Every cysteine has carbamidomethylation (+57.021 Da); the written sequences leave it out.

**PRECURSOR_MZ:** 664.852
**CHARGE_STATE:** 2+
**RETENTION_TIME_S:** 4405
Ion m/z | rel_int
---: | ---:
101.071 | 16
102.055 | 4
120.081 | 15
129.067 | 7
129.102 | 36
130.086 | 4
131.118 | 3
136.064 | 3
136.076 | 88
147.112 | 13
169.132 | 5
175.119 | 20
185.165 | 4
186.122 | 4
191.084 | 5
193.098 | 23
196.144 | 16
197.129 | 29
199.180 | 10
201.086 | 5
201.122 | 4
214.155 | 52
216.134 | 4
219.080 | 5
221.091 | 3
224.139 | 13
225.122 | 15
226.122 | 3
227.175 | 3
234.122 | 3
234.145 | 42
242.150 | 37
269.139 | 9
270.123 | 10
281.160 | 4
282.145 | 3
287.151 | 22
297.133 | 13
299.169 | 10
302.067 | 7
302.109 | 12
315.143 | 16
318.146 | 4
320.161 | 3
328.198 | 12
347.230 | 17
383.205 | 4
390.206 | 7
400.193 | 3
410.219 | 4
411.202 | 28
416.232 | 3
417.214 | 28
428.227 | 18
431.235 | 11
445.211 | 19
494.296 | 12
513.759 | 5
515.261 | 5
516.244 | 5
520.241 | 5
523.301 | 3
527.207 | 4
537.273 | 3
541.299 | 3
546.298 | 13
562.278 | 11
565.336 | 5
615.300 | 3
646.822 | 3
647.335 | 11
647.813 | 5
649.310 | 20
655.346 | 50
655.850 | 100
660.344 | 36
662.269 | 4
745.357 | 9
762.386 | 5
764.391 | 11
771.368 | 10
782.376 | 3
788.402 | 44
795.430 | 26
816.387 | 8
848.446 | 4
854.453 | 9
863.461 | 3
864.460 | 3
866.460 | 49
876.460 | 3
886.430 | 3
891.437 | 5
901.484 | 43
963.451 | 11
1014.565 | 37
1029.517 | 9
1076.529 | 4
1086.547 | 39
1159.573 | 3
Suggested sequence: QWLLQNGVNTR (high, 90%)
Explained intensity: 31%
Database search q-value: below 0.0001
Order taken from the database: Q1-W2, G7-V8, N9-T10
Annotated peaks: 101.07 a1, 175.12 y1, 287.15 a2, 297.13 b2-H2O, 315.14 b2, 390.21 y3, 410.22 b3-H2O, 411.20 b3-NH3, 428.23 b3, 523.30 b4-H2O, 546.30 y5, 655.85 precursor-H2O 2+, 660.34 y6, 771.37 y7-NH3, 788.40 y7, 901.48 y8, 1014.57 y9
Further peaks fit a co-eluting peptide: QLGYAETAFISK, charge 2, m/z 664.35; its peaks: 147.11 y1, 234.15 y2, 242.15 b2, 299.17 b3, 347.23 y3, 494.30 y4, 565.34 y5, 866.46 y8, 1029.52 y9, 1086.55 y10

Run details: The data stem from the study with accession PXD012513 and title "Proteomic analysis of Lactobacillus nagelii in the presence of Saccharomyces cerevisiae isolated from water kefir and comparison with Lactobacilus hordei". The sample: organism: Liquorilactobacillus hordei; strain: TMW 1.1822; material: whole culture cells; treatment: none (single culture); time: 10 hour; medium: water kefir medium. Enzyme used for proteolysis: trypsin. The measurements used Q Exactive HF as the mass spectrometer and HCD for fragmentation.